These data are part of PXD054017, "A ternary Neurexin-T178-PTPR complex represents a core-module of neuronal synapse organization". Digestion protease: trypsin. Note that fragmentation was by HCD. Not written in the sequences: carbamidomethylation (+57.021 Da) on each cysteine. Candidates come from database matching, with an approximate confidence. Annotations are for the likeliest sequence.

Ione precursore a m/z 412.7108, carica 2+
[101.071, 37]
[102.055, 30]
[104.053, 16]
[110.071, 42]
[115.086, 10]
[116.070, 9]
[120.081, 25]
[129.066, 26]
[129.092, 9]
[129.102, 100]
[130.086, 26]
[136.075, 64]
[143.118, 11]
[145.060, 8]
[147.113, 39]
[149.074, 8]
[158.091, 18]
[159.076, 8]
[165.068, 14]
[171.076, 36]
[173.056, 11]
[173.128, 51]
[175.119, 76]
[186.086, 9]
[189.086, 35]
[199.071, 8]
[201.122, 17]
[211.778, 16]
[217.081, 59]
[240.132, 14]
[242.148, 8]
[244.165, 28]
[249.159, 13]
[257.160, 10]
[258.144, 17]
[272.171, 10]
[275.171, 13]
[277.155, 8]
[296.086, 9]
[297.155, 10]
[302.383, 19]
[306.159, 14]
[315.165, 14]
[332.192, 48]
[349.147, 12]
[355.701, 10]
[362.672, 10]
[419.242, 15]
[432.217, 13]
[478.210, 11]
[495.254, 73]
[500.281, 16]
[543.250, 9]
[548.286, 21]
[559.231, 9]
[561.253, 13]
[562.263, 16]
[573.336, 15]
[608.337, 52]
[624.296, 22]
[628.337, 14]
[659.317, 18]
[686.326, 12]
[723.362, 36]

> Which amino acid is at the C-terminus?
K = lysine.

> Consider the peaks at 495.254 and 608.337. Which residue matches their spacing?
Measured gap 113.083 versus residue mass 113.084: a match to leucine or isoleucine (L/I).

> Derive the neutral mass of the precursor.
823.407 Da; that is (m/z − 1.00728) times 2.

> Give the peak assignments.
ion	m/z
immonium Q	101.071
y1-H2O	129.102
y1-NH3	130.086
immonium Y	136.075
y1	147.113
a2	189.086
b2-H2O	199.071
b2	217.081
y2-H2O	257.160
y2-NH3	258.144
y2	275.171
y3-NH3	315.165
y3	332.192
internal-YGQ	349.147
y4	495.254
y5	608.337
y6	723.362

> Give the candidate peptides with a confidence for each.
1. TDIYGQK | 99%

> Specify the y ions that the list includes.
y1, y2, y3, y4, y5 and y6.